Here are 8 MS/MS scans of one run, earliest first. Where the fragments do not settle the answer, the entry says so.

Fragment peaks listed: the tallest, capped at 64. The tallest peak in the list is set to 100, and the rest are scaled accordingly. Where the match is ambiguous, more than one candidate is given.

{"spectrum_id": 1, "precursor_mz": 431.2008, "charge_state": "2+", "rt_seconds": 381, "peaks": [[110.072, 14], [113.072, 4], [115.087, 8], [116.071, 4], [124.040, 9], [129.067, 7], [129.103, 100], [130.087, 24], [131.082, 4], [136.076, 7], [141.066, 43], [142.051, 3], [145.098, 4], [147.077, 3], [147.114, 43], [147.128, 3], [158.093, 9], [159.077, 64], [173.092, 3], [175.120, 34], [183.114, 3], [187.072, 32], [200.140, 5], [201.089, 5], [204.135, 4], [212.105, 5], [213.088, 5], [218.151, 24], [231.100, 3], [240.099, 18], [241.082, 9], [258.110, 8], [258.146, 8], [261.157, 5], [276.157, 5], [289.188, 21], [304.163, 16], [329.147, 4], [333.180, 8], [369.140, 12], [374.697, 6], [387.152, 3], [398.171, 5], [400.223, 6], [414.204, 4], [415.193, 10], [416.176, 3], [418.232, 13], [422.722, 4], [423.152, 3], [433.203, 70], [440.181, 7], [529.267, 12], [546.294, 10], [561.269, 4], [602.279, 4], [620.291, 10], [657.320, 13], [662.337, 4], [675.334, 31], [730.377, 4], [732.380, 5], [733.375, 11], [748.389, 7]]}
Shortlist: {"GEEQEAAK": "almost certain, 98%"}
Bonds covered: 6 of 7
Fragment ions: 147.114 y1; 218.151 y2; 289.188 y3; 418.232 y4; 546.294 y5; 675.334 y6; 187.072 b2; 129.103 y1-H2O; 130.087 y1-NH3; 200.140 y2-H2O; 400.223 y4-H2O; 529.267 y5-NH3; 657.320 y6-H2O; 159.077 a2; 329.147 internal-QEA; 369.140 internal-EEQ-H2O; 387.152 internal-EEQ

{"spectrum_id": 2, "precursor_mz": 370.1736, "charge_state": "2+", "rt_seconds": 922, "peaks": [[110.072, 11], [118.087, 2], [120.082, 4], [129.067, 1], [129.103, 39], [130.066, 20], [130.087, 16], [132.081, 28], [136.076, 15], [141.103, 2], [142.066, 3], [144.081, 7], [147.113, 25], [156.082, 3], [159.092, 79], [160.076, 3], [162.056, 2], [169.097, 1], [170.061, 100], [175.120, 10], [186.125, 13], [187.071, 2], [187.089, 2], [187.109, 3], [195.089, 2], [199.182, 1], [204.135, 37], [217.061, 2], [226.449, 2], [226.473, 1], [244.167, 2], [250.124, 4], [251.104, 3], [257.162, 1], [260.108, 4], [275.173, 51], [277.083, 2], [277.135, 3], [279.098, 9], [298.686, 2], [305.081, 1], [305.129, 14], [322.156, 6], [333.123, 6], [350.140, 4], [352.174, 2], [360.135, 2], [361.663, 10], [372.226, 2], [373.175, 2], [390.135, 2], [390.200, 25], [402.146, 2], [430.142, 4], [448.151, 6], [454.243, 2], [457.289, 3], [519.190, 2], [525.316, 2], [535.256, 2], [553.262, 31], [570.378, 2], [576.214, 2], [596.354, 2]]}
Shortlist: no peptide assigned

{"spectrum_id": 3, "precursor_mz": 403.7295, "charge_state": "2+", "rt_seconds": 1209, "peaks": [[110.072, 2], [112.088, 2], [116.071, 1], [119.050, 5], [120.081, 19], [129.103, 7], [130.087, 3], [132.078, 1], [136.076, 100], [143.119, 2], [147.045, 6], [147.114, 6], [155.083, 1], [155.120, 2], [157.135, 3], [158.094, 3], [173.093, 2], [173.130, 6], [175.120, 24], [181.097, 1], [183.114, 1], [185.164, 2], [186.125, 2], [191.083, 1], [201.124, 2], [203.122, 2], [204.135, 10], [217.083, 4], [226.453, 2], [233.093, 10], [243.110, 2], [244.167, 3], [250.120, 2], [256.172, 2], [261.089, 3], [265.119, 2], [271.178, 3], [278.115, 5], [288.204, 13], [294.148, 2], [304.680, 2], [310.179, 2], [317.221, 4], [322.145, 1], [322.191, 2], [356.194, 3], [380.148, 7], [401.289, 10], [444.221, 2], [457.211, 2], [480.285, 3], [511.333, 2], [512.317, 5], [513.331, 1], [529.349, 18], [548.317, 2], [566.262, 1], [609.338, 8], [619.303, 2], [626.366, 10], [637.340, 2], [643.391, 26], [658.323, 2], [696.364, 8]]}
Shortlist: {"YGGQIIR": "more likely than not, 80%"}
Fragment ions: 175.120 y1; 288.204 y2; 401.289 y3; 529.349 y4; 643.391 y6; 278.115 b3; 158.094 y1-NH3; 271.178 y2-NH3; 512.317 y4-NH3; 626.366 y6-NH3; 250.120 a3; 243.110 internal-GGQ; 356.194 internal-GGQI; 112.088 Imm-R-NH3; 136.076 Imm-Y

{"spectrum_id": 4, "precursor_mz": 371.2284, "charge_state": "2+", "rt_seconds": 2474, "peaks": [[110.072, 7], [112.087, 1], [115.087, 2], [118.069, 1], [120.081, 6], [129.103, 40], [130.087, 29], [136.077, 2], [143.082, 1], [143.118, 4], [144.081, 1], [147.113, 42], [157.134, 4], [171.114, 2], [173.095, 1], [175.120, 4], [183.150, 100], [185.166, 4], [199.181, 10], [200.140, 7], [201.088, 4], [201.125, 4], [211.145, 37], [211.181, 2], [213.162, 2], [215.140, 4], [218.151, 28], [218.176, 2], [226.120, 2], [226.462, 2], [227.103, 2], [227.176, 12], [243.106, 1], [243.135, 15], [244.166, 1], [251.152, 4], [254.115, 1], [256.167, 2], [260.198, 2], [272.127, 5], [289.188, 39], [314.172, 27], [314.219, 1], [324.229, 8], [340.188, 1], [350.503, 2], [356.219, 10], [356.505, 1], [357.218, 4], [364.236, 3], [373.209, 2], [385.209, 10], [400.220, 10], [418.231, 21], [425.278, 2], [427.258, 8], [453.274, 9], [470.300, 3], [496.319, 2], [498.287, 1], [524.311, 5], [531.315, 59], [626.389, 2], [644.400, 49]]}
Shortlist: {"LPLEAAK": "about even, 55%", "PIIEAAK": "less likely, 15%"}
Fragment ions (first sequence): 147.113 y1; 218.151 y2; 289.188 y3; 418.231 y4; 531.315 y5; 211.145 b2; 324.229 b3; 453.274 b4; 524.311 b5; 129.103 y1-H2O; 130.087 y1-NH3; 200.140 y2-H2O; 201.125 y2-NH3; 400.220 y4-H2O; 183.150 a2; 425.278 a4; 496.319 a5; 115.087 internal-AA-CO; 143.082 internal-AA; 173.095 internal-EA-CO; 201.088 internal-EA; 215.140 internal-LE-CO; 243.135 internal-LE; 254.115 internal-EAA-H2O; 272.127 internal-EAA; 314.172 internal-LEA; 340.188 internal-PLE; 385.209 internal-LEAA

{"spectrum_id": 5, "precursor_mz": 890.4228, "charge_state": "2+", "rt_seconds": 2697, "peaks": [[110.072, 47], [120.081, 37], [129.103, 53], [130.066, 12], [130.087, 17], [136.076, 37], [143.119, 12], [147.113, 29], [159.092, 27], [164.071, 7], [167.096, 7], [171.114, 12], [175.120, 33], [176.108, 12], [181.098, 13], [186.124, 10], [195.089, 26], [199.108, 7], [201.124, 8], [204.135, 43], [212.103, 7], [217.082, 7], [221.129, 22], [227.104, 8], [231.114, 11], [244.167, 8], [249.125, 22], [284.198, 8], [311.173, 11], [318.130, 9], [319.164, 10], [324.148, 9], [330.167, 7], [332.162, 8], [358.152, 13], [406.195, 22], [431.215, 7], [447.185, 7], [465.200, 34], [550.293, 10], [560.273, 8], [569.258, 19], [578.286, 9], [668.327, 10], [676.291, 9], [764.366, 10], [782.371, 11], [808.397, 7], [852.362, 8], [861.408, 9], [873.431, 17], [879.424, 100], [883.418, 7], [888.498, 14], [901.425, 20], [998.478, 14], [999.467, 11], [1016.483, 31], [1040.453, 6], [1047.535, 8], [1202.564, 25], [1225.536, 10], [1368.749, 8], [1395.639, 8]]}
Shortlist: no peptide assigned

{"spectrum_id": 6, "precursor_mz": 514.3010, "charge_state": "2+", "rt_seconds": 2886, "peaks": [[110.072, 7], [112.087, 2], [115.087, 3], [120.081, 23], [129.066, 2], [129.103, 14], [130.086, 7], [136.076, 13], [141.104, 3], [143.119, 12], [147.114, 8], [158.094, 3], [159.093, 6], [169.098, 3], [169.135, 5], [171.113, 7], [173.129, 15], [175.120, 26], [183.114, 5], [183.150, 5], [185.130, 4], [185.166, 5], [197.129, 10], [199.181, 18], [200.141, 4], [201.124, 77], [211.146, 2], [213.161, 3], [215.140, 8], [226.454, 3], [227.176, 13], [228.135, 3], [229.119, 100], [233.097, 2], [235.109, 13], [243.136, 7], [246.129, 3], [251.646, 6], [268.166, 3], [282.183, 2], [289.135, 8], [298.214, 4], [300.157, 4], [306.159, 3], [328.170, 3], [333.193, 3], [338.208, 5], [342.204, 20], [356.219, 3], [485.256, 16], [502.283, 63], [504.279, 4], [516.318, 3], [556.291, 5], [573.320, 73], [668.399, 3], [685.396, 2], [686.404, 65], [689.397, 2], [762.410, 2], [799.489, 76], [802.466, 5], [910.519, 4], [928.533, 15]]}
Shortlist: {"VELLAPVMR": "almost certain, 98%"}
Bonds covered: 7 of 8
Fragment ions: 175.120 y1; 306.159 y2; 502.283 y4; 251.646 y4²⁺; 573.320 y5; 686.404 y6; 799.489 y7; 928.533 y8; 229.119 b2; 342.204 b3; 158.094 y1-NH3; 289.135 y2-NH3; 485.256 y4-NH3; 556.291 y5-NH3; 910.519 y8-H2O; 201.124 a2; 141.104 internal-AP-CO; 169.098 internal-AP; 169.135 internal-PV-CO; 185.130 internal-LA; 197.129 internal-PV; 199.181 internal-LL-CO; 215.140 internal-EL-CO; 227.176 internal-LL; 243.136 internal-EL; 268.166 internal-APV; 282.183 internal-LAP; 298.214 internal-LLA; 328.170 internal-PVM; 338.208 internal-ELL-H2O; 356.219 internal-ELL; 112.087 Imm-R-NH3

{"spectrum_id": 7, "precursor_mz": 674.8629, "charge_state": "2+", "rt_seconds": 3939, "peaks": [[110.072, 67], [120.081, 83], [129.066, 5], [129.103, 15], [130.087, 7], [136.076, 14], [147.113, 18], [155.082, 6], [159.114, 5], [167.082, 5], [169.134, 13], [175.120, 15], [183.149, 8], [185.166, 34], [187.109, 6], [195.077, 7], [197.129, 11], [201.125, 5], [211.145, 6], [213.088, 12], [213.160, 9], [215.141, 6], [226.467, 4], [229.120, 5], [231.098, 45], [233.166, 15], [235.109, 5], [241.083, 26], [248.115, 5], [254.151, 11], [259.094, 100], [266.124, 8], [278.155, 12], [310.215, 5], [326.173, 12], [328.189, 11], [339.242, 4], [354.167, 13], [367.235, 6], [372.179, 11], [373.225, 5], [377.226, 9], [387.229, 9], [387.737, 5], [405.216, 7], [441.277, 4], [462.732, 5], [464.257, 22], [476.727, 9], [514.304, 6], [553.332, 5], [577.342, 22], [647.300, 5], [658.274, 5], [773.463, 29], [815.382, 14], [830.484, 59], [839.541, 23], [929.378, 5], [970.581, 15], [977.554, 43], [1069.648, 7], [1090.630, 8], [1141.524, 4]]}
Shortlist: {"EEIFGPVLSVMK": "almost certain, 99%"}
Bonds covered: 9 of 11
Fragment ions: 147.113 y1; 278.155 y2; 377.226 y3; 464.257 y4; 577.342 y5; 773.463 y7; 830.484 y8; 977.554 y9; 1090.630 y10; 259.094 b2; 372.179 b3; 129.103 y1-H2O; 130.087 y1-NH3; 241.083 b2-H2O; 354.167 b3-H2O; 231.098 a2; 155.082 internal-GP; 159.114 internal-SV-CO; 169.134 internal-PV-CO; 185.166 internal-VL-CO; 187.109 internal-SV; 197.129 internal-PV; 201.125 internal-LS; 213.160 internal-VL; 254.151 internal-GPV; 310.215 internal-PVL; 367.235 internal-GPVL; 120.081 Imm-F

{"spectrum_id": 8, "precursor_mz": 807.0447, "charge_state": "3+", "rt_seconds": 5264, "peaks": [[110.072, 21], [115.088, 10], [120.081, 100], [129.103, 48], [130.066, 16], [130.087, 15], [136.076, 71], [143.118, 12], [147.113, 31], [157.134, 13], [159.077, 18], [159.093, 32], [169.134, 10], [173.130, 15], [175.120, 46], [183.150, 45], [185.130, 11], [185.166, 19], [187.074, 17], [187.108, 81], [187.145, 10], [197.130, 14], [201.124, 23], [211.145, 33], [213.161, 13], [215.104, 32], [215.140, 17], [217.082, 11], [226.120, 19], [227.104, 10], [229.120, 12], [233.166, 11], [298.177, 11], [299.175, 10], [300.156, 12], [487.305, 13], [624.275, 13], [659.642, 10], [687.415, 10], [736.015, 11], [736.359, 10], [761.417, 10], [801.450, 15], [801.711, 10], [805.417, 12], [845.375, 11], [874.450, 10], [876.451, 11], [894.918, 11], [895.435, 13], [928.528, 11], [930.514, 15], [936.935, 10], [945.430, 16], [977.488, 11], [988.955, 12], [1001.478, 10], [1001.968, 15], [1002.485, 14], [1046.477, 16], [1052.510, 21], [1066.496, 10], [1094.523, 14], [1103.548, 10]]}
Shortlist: unknown

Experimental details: Digestion enzyme: trypsin. Fragmentation by HCD.